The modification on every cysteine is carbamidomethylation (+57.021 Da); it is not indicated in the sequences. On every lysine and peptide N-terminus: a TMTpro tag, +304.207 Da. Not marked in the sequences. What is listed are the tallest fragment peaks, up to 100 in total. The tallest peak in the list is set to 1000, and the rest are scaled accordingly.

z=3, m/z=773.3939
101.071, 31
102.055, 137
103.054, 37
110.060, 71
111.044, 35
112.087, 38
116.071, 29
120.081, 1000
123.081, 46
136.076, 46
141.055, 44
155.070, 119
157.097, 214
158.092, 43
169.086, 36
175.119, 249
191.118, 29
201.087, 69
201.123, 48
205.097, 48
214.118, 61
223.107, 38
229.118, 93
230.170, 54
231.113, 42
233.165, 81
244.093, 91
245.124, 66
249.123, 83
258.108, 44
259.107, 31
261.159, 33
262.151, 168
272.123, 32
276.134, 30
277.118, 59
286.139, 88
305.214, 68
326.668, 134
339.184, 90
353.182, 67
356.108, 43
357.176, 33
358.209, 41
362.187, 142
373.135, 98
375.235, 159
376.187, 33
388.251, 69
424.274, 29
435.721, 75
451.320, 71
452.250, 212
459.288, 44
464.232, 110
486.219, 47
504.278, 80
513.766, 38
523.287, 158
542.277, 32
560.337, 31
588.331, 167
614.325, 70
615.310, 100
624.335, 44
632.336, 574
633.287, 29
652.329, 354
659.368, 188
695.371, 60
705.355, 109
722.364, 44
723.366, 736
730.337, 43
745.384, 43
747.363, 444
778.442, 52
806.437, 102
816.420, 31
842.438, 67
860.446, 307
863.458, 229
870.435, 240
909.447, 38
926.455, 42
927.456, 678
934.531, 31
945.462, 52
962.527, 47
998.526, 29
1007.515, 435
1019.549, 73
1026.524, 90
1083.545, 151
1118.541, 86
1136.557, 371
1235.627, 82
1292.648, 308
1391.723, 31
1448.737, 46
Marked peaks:
Q immonium	101.071
E immonium	102.055
R-NH3 immonium	112.087
F immonium	120.081
int(GV)	157.097
y1-NH3	158.092
y1	175.119
int(AE)	201.087
int(LS)	201.123
int(FG)	205.097
int(GVG)	214.118
int(VE)	229.118
int(FI-CO)	233.165
int(DQ)	244.093
y2-NH3	245.124
int(EF-CO)	249.123
int(QE)	258.108
int(EF-H2O)	259.107
int(FI)	261.159
y2	262.151
int(AEA)	272.123
int(AFG)	276.134
int(EF)	277.118
int(GVE)	286.139
tag ion	305.214
int(IDQ)	357.176
y3-NH3	358.209
int(DQE)	373.135
y3	375.235
int(VEF)	376.187
b1	452.250
b2-CH4SO	459.288
int(IDQE)	486.219
y4	504.278
b2	523.287
b3-CH4SO	588.331
y5-H2O	614.325
y5-NH3	615.310
a3	624.335
y5	632.336
b3	652.329
b4-CH4SO	659.368
a4	695.371
b4-H2O	705.355
b4	723.366
y6-NH3	730.337
y6	747.363
b5-CH4SO	806.437
y7-H2O	842.438
y7	860.446
b6-CH4SO	863.458
b5	870.435
b6-H2O	909.447
b6	927.456
b7-CH4SO	962.527
a7	998.526
y8	1007.515
b8-CH4SO	1019.549
b7	1026.524
b8	1083.545
y9-H2O	1118.541
y9	1136.557
y10	1235.627
y11	1292.648
y12	1391.723
y13	1448.737
Best match: M[+15.9949]AEAFGVGVEFIDQELSR
Match confidence: secure, 99%
Runners-up: nothing close
PTMs: oxidation on M1
Formula: C96[13C]7H161N23[15N]2O33S
Calculated mass: 2317.1585 Da
Share of listed intensity explained: 84%
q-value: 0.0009
Organism: Homo sapiens
Measured neutral mass: 2317.160 Da
Order not shown by the fragments: none

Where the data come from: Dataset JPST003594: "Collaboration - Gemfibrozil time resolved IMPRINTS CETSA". This one is from Homo sapiens. Sample conditions: strain: PC3; fraction: 5. The peptides result from digestion with trypsin. Acquired on Q Exactive with HCD.